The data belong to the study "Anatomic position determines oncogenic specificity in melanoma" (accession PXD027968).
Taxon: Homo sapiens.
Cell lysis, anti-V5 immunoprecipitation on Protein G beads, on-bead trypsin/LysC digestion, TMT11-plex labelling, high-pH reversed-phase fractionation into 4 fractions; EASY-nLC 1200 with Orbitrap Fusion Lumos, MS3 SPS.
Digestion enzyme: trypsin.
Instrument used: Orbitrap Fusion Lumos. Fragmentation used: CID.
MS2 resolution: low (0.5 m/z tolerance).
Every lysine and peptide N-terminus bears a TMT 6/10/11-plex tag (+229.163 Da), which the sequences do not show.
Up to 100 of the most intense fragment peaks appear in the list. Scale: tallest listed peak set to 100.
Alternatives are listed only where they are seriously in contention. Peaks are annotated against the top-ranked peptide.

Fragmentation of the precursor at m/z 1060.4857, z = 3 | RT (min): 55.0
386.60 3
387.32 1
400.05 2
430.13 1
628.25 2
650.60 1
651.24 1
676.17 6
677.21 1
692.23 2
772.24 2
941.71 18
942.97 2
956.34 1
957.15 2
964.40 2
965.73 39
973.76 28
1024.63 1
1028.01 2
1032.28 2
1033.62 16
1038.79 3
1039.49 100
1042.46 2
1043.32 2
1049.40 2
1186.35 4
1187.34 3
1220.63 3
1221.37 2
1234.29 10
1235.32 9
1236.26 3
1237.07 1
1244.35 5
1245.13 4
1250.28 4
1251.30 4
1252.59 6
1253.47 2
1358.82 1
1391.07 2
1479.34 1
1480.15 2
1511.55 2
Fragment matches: 386.60 (y6^2+); 973.76 (y17^2+); 1252.59 (y23^2+); 676.17 (b4); 1234.29 (b10); 677.21 (b4 M+1); 1235.32 (b10 M+1)
Rank 1: TVMDGGLESDGPNM(ox)TENGLEDESRPQR [leaning] / TVM(ox)DGGLESDGPNMTENGLEDESRPQR [doubtful]
The site of the modification is ambiguous.
Species: Homo sapiens